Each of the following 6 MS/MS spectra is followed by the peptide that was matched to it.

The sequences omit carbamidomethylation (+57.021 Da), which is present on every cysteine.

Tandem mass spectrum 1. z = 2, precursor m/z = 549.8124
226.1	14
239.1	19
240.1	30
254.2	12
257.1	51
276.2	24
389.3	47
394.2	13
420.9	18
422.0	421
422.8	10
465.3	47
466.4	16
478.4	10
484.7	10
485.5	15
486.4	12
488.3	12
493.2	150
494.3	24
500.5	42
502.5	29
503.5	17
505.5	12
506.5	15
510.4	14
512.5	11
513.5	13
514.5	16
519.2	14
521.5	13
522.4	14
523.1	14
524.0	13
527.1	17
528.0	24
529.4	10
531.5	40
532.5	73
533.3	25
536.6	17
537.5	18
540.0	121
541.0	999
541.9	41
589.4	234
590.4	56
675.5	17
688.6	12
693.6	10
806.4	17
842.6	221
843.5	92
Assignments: b2-NH3 at 240.1, b2 at 257.1, y2 at 276.2, y3 at 389.3, y8²⁺ at 422.0, b5-NH3 at 493.2, b5-NH3 isotope at 494.3, y4 at 502.5, prec-H2O²⁺ at 541.0, y5 at 589.4, y5 isotope at 590.4, y8 at 842.6, y8 isotope at 843.5
Assignment: QQPGVSIITR
Posterior probability: 0.99
Other candidates: none close
Formula: C47H83N15O15; Monoisotopic mass: 1097.6193 Da; Matched intensity: 73%

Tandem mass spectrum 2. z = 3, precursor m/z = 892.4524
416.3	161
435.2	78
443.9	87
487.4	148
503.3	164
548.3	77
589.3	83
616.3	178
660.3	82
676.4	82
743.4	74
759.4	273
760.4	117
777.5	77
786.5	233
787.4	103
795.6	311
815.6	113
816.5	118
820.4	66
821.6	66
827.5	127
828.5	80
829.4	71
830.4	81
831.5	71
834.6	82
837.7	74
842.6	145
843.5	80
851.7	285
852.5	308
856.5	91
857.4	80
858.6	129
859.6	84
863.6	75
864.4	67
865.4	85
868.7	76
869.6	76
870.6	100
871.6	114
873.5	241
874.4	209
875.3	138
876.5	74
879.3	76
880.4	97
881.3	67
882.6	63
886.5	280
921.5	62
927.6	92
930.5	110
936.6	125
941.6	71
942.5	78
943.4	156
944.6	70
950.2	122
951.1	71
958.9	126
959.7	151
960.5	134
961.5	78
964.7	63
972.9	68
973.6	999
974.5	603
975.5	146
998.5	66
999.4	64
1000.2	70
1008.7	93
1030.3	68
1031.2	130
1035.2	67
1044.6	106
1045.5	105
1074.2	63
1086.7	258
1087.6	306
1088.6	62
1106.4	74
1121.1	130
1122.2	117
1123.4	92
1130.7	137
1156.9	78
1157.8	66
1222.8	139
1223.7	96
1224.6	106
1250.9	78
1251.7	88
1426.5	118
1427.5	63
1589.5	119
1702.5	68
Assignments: a4 at 416.3, y3 at 435.2, y8²⁺ at 487.4, y4 at 548.3, y5 at 676.4, b13-H2O²⁺ at 786.5, b13²⁺ at 795.6, b14²⁺ at 851.7, y14²⁺ at 858.6, y7 at 886.5, y8 at 973.6, y8 isotope at 974.5, y9 at 1086.7, b9-NH3 at 1106.4, b19²⁺ at 1121.1, b10 at 1224.6, b12 at 1426.5, b12 isotope at 1427.5, b13 at 1589.5
Assignment: TQLTDNTWYTSDYISPLQLFIR
Posterior probability: 0.90
Other candidates: none close
Formula: C123H183N29O38; Monoisotopic mass: 2674.3279 Da; Matched intensity: 34%

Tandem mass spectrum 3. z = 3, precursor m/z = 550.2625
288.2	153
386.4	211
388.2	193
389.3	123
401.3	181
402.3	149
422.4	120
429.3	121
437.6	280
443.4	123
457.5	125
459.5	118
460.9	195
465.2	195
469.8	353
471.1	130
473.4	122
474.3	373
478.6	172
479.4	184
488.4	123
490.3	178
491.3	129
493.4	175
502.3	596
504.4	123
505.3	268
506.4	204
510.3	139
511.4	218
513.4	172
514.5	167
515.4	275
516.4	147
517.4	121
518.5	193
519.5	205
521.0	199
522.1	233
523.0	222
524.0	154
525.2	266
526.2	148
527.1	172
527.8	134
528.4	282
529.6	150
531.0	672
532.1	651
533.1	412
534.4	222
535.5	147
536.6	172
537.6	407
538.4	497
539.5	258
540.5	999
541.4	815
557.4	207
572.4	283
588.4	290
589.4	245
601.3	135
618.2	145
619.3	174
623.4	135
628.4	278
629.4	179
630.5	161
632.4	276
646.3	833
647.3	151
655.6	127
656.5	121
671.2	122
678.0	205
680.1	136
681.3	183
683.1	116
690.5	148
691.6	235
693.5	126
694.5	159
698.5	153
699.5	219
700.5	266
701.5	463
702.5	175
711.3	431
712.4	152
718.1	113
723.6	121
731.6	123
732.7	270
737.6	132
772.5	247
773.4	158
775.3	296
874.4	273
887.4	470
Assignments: y2 at 288.2, y7²⁺ at 388.2, b5-H2O at 465.2, y8²⁺ at 469.8, y4 at 474.3, b9²⁺ at 502.3, b10²⁺ at 531.0, b11²⁺ at 588.4, y11²⁺ at 632.4, y6 at 646.3, y6 isotope at 647.3, b7 at 711.3, b7 isotope at 712.4, y7 at 775.3, b8 at 874.4
Assignment: ALSNPDLYEGDGELR
Posterior probability: 0.99
Other candidates: none close
Formula: C70H109N19O27; Monoisotopic mass: 1647.7740 Da; Matched intensity: 22%

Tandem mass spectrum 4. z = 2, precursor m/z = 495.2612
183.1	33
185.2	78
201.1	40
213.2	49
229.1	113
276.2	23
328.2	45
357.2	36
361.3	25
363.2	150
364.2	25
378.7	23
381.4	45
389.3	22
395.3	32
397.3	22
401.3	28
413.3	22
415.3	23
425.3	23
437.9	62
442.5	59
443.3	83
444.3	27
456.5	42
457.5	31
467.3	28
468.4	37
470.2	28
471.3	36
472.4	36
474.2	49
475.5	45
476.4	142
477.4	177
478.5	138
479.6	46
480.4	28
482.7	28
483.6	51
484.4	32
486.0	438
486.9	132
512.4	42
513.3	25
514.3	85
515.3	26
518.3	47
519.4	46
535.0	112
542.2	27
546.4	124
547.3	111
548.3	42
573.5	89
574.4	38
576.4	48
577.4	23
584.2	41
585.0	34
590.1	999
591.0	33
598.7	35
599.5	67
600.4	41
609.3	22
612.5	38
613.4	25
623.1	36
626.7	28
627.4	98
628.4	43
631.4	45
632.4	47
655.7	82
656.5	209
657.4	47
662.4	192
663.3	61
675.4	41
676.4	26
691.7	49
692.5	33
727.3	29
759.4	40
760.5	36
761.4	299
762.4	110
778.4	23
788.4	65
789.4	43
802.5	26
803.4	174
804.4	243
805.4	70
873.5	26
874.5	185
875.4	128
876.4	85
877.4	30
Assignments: a2 at 201.1, b2 at 229.1, y2 at 276.2, b3 at 328.2, y3 at 363.2, y3 isotope at 364.2, b4-H2O at 425.3, b4 at 443.3, b4 isotope at 444.3, y4 at 476.4, prec-H2O²⁺ at 486.0, b5 at 514.3, b5 isotope at 515.3, y5 at 547.3, y5 isotope at 548.3, b6-H2O at 609.3, b6 at 627.4, b6 isotope at 628.4, y6 at 662.4, y6 isotope at 663.3, y7 at 761.4, y7 isotope at 762.4
Assignment: IDVDALSTR
Posterior probability: 0.99
Other candidates: none close
Formula: C41H72N12O16; Monoisotopic mass: 988.5189 Da; Matched intensity: 29%

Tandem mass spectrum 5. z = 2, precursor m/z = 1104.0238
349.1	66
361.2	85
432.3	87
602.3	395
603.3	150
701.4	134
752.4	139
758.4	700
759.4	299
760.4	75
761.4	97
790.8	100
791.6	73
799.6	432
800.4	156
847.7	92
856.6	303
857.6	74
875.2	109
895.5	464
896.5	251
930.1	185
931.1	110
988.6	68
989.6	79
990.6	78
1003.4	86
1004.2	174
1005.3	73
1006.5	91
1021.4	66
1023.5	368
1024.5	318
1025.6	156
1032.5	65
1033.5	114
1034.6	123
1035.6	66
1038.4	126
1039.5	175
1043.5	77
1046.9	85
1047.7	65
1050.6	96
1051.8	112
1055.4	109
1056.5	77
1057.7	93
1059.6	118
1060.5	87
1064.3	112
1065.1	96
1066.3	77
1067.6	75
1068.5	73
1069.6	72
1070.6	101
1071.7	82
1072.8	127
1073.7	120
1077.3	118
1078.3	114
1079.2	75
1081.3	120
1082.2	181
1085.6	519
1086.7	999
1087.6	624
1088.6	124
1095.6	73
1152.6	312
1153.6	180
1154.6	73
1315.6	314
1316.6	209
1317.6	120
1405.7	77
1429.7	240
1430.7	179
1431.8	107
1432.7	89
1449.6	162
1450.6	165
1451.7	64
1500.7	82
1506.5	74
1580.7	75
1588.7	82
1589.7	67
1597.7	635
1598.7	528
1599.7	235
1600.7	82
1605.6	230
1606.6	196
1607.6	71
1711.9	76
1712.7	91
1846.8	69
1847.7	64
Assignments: b3 at 349.1, y3 at 361.2, y4 at 432.3, y6 at 602.3, y6 isotope at 603.3, y7 at 701.4, y8 at 758.4, y8 isotope at 759.4, b7-NH3 at 761.4, y15²⁺ at 799.6, y16²⁺ at 856.6, y9 at 895.5, y9 isotope at 896.5, y17²⁺ at 930.1, y18²⁺ at 1003.4, y10-NH3 at 1006.5, y10 at 1023.5, b9-NH3 at 1038.4, b9 at 1055.4, b9 isotope at 1056.5, y11 at 1152.6, y11 isotope at 1153.6, y12 at 1315.6, y12 isotope at 1316.6, y13 at 1429.7, y13 isotope at 1430.7, b12 at 1449.6, b12 isotope at 1450.6, y14 at 1500.7, b13 at 1506.5, y15-NH3 at 1580.7, b14-NH3 at 1588.7, b14-NH3 isotope at 1589.7, y15 at 1597.7, y15 isotope at 1598.7, b14 at 1605.6, b14 isotope at 1606.6, y16 at 1711.9, y16 isotope at 1712.7, b17 at 1846.8, b17 isotope at 1847.7
Assignment: NSFFNPANYEQHGVGLASVR
Posterior probability: 0.99
Other candidates: none close
Formula: C98H143N29O30; Monoisotopic mass: 2206.0556 Da; Matched intensity: 52%

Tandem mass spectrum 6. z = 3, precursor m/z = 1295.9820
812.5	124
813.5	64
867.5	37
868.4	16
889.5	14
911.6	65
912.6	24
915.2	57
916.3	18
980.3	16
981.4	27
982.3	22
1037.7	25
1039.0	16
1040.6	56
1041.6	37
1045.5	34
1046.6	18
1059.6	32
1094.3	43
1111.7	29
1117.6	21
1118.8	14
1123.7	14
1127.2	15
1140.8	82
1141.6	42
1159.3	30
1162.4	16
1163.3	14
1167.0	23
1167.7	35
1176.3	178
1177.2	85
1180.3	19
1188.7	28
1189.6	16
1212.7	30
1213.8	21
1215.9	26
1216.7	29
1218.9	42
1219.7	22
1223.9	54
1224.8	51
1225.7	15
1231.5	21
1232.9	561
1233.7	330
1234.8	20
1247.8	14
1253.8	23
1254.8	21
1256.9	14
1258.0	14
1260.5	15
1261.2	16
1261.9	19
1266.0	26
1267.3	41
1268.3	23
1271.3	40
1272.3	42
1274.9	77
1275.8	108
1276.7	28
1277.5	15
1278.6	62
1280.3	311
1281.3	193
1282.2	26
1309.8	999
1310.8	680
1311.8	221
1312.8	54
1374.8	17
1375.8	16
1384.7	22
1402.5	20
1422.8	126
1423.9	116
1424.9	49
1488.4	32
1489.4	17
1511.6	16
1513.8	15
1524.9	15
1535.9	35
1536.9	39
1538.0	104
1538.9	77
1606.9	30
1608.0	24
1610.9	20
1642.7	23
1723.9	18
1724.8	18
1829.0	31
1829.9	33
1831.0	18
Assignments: y7 at 812.5, y7 isotope at 813.5, y8 at 911.6, y8 isotope at 912.6, y9 at 1040.6, y9 isotope at 1041.6, b9 at 1045.5, b9 isotope at 1046.6, y10 at 1111.7, b20²⁺ at 1140.8, b21²⁺ at 1176.3, y11 at 1212.7, y11 isotope at 1213.8, b22²⁺ at 1232.9, b23-H2O²⁺ at 1280.3, y12 at 1309.8, y12 isotope at 1310.8, b12 at 1384.7, y13 at 1422.8, y14 at 1535.9, y14 isotope at 1536.9, b28²⁺ at 1538.0, y15 at 1606.9, y15 isotope at 1608.0, b16 at 1829.0, b16 isotope at 1829.9
Assignment: FAGDLFHTRPLEEEADSSNYALIPTAEVPLTNLVR
Posterior probability: 0.90
Other candidates: none close
Formula: C174H269N45O56; Monoisotopic mass: 3884.9585 Da; Matched intensity: 57%

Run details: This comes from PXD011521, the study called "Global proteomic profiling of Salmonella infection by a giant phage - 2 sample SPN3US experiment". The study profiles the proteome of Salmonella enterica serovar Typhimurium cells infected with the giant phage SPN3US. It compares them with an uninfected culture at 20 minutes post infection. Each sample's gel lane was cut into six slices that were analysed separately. Peptides were generated by digestion with trypsin. Instrument | LTQ Orbitrap Velos. MS2 resolution: low (0.5 m/z tolerance).